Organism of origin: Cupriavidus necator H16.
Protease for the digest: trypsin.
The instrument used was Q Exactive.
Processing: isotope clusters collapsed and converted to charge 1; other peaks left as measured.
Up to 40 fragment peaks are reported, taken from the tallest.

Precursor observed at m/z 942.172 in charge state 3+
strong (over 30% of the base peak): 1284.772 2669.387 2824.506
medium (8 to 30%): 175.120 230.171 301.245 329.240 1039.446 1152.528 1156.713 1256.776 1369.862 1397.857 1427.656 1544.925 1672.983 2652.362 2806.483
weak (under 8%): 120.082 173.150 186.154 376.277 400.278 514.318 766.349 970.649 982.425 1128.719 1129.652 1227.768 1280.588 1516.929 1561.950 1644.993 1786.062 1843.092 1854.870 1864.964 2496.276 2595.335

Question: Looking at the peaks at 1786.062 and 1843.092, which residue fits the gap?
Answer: Subtraction gives 57.030, which matches the residue mass of glycine (G) (57.021).

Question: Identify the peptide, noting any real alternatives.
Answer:
#1 (tmt)-VANVK(tmt)GEQIFQIGSESFNNER | secure

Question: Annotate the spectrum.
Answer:
prec 2824.51
b8 1284.77
tag ion 230.17
b11 1672.98
y9 1039.45
b9 1397.86
b7 1156.71
b10 1544.93
y1 175.12
y12 1427.66
y10 1152.53
a8 1256.78
a9 1369.86
b1 329.24
a1 301.25
y11 1280.59
y6 766.35
b5 970.65
a11 1644.99
y20 2496.28
b2 400.28
immonium F 120.08
a7 1128.72
b12 1786.06
b3 514.32
y8 982.43
b13 1843.09
a10 1516.93
y16 1854.87

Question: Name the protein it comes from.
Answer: Asparaginase (ansA, Q0KAG0), residues 92 to 112.

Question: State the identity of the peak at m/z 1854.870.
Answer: m/z 1854.870 is labelled y16, which refers to the last 16 residues (GEQIFQIGSESFNNER), charge 1+.

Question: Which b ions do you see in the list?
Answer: b1, b2, b3, b5, b7, b8, b9, b10, b11, b12 and b13.

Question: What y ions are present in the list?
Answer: y1, y6, y8, y9, y10, y11, y12, y16 and y20.